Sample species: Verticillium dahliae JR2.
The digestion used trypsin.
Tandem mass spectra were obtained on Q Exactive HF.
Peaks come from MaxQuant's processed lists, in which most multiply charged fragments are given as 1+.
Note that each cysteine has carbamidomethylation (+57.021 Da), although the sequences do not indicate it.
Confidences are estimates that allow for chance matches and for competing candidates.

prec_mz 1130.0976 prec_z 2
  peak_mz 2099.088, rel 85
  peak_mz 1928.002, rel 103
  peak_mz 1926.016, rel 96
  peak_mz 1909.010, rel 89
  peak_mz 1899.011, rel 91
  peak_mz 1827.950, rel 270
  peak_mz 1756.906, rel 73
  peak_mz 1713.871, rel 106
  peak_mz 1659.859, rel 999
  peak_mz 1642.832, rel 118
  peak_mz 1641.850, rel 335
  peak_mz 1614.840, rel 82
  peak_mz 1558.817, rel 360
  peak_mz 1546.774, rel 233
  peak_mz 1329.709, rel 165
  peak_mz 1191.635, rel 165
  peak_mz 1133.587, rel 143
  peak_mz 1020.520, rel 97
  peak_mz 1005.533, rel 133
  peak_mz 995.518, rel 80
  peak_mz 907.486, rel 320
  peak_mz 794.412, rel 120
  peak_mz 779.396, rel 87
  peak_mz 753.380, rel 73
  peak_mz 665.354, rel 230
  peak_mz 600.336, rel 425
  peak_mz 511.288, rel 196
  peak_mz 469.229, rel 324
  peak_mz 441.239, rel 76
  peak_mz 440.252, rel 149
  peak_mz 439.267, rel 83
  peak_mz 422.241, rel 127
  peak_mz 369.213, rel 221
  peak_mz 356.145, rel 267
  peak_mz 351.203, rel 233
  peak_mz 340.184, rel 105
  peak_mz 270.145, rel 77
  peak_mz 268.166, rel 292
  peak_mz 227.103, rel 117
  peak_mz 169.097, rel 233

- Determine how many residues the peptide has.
  23 residues in total.

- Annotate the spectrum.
  600.336,y7
340.184,b3
469.229,b4
665.354,b6
779.396,b7
907.486,b8
1133.587,b10
1329.709,b12
1558.817,b15
1659.859,b16
1756.906,b17
1827.950,b18
2099.088,b21
1641.850,b16-H2O
1642.832,b16-NH3
1909.010,b19-H2O
1005.533,b20-H2O++
169.097,internal-PA
227.103,internal-PE
268.166,internal-PAV
270.145,internal-ATP
356.145,internal-PEE
369.213,internal-TPAV
439.267,internal-PVNK
440.252,internal-PAVTA
511.288,internal-PAVTAA

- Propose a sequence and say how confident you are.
  LPEEPVNKPEPVTGATPAVTAAA (very strong)

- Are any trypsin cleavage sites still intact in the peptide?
  Missed sites: 0.

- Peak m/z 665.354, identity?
  The ion b6 gives the peak at m/z 665.354; it corresponds to the first 6 residues (LPEEPV), charge 1+.

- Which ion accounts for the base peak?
  The ion b16 gives the peak at m/z 1659.859; it corresponds to the first 16 residues (LPEEPVNKPEPVTGAT), charge 1+.